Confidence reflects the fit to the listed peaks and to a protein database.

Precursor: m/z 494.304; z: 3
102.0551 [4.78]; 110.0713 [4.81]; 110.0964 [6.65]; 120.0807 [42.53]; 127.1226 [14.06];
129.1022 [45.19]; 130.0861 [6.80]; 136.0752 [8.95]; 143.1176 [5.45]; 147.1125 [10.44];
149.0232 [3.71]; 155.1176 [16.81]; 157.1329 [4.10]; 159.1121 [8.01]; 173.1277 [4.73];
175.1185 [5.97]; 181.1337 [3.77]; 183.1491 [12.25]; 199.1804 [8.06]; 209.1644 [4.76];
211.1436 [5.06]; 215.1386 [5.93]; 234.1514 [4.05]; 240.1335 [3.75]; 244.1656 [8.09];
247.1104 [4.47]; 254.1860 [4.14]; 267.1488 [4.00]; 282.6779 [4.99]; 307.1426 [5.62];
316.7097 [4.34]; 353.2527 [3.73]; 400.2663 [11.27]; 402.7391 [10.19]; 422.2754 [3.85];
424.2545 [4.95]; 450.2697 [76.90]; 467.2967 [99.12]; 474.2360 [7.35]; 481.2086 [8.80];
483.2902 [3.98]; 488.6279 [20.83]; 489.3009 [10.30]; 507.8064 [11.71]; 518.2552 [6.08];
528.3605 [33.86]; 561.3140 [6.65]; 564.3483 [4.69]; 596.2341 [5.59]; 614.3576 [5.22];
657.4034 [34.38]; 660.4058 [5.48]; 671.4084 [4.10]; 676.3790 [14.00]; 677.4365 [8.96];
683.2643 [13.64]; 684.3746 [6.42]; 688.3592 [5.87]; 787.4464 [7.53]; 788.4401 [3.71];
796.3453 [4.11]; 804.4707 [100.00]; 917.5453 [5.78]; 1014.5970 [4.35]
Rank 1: (+26.02)-KVVNPLFEKRPK
Confidence: strong, 90%
Cleavages seen: 11 of 11; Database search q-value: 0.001
Matched peaks:
102.0551 [4.78] "immonium E"; 110.0713 [4.81] "unassigned"; 110.0964 [6.65] "unassigned"; 120.0807 [42.53] "immonium F"; 127.1226 [14.06] "a1";
129.1022 [45.19] "y1-18"; 130.0861 [6.80] "y1-17"; 136.0752 [8.95] "unassigned"; 143.1176 [5.45] "unassigned"; 147.1125 [10.44] "y1";
149.0232 [3.71] "unassigned"; 155.1176 [16.81] "b1"; 157.1329 [4.10] "unassigned"; 159.1121 [8.01] "unassigned"; 173.1277 [4.73] "unassigned";
175.1185 [5.97] "unassigned"; 181.1337 [3.77] "unassigned"; 183.1491 [12.25] "int. PL-28"; 199.1804 [8.06] "unassigned"; 209.1644 [4.76] "unassigned";
211.1436 [5.06] "int. PL"; 215.1386 [5.93] "unassigned"; 234.1514 [4.05] "b4(2+)"; 240.1335 [3.75] "unassigned"; 244.1656 [8.09] "y2";
247.1104 [4.47] "unassigned"; 254.1860 [4.14] "b2"; 267.1488 [4.00] "unassigned"; 282.6779 [4.99] "b5(2+)"; 307.1426 [5.62] "unassigned";
316.7097 [4.34] "unassigned"; 353.2527 [3.73] "b3"; 400.2663 [11.27] "y3"; 402.7391 [10.19] "y6(2+)"; 422.2754 [3.85] "unassigned";
424.2545 [4.95] "int. VNPL"; 450.2697 [76.90] "b4-17"; 467.2967 [99.12] "b4"; 474.2360 [7.35] "unassigned"; 481.2086 [8.80] "unassigned";
483.2902 [3.98] "unassigned"; 488.6279 [20.83] "precursor-17(3+)"; 489.3009 [10.30] "unassigned"; 507.8064 [11.71] "y8(2+)"; 518.2552 [6.08] "unassigned";
528.3605 [33.86] "y4"; 561.3140 [6.65] "int. FEKR"; 564.3483 [4.69] "b5"; 596.2341 [5.59] "unassigned"; 614.3576 [5.22] "y10(2+)";
657.4034 [34.38] "y5"; 660.4058 [5.48] "b6-17"; 671.4084 [4.10] "unassigned"; 676.3790 [14.00] "unassigned"; 677.4365 [8.96] "b6";
683.2643 [13.64] "unassigned"; 684.3746 [6.42] "unassigned"; 688.3592 [5.87] "unassigned"; 787.4464 [7.53] "y6-17"; 788.4401 [3.71] "unassigned";
796.3453 [4.11] "unassigned"; 804.4707 [100.00] "y6"; 917.5453 [5.78] "unassigned"; 1014.5970 [4.35] "unassigned"

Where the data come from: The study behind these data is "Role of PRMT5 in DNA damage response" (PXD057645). Source species: Homo sapiens. The study examines PRMT5, a symmetric arginine dimethyltransferase, and its interacting nuclear and mitochondrial proteins in human cells, and evaluates arginine methylation of these partners. Proteolysis: trypsin. Instrument: Orbitrap Exploris 240, HCD.